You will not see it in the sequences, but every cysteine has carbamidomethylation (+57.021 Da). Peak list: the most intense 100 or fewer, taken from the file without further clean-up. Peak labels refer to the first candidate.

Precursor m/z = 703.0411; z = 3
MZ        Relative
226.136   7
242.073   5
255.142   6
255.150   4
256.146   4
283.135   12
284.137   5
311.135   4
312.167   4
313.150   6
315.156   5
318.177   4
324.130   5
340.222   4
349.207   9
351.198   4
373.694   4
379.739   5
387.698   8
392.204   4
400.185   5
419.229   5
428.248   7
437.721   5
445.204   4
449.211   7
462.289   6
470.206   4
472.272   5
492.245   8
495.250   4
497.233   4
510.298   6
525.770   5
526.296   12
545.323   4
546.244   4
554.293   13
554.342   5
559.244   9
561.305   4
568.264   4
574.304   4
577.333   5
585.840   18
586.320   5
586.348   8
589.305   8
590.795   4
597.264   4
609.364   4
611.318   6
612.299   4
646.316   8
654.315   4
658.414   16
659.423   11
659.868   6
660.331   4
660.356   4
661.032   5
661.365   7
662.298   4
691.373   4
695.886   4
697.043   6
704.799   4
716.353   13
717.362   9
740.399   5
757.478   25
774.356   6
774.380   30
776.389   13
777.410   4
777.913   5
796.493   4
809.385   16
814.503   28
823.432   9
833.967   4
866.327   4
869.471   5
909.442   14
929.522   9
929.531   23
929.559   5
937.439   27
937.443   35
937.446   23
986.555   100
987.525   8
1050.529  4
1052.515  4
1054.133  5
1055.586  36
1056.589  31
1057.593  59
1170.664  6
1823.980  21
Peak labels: 379.739 y7(2+), 428.248 b4, 577.333 y11-NH3(2+), 585.840 y11(2+), 586.320 b6, 695.886 y13(2+), 697.043 precursor-H2O(3+), 774.380 b8, 937.446 b9, 1050.529 b10, 1057.593 y10, 1170.664 y11
Possible identities:
  LVNTGTMGYLDPSGKALEIK, 0.50
  LVNTGTMGYLDPSGKALELK, 0.05
Precursor neutral mass: 2106.101 Da

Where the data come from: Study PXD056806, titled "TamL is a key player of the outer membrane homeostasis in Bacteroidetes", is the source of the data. Source species: Flavobacterium johnsoniae. The sample: medium: CYE medium. enzyme=trypsin. Which instrument? timsTOF Pro.